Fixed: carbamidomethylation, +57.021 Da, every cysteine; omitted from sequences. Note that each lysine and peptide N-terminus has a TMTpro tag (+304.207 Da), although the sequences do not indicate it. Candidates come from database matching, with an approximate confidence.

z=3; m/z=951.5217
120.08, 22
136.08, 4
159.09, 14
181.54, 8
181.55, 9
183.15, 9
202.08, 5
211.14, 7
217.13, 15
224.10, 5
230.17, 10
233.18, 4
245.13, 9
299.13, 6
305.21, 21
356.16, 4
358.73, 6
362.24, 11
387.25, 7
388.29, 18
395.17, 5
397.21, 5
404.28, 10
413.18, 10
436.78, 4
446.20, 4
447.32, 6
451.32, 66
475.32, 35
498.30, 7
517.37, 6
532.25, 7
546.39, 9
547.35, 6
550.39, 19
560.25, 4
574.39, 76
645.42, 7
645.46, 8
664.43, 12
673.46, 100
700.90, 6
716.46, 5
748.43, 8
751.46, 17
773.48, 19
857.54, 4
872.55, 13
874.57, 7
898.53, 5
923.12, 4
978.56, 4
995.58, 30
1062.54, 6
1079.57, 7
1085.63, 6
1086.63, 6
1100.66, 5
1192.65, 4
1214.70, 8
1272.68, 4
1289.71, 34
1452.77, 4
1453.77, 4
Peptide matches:
1. VLQAGVLDNWYPLQGGQGQVHLR (confidence 99%)
PTMs: only the fixed ones
Formula: C123[13C]7H203N35[15N]2O35
Calculated mass: 2851.5418 Da
Precursor error: +0.5 ppm
Share of listed intensity explained: 22%
Bond coverage: 12 of 22
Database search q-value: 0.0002
Protein: Extended synaptotagmin-1 (Esyt1, Q3U7R1)
Species: Mus musculus
Measured neutral mass: 2851.543 Da
Order not shown by the fragments: L7-D8, Q14-R23
Assignments: 136.08: imm Y, 159.09: imm W, 305.21: cleaved tag, 404.28: b1+, 517.37: b2+, 645.42: b3+, 716.46: b4+, 773.48: b5+, 872.55: b6+, 1062.54: y10-NH3+, 1079.57: y10+, 1100.66: b8+, 1192.65: y11+, 1214.70: b9+, 1272.68: y12-NH3+, 1289.71: y12+, 1452.77: y13+, 1453.77: y13+ 13C

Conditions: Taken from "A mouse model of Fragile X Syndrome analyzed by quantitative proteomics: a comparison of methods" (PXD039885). The sample was sourced from Mus musculus. Experimental condition: material: cerebellum; tmt mix: wild type and Fmr1 knockout. The proteins were cleaved with trypsin. These are HCD spectra acquired on Orbitrap Eclipse.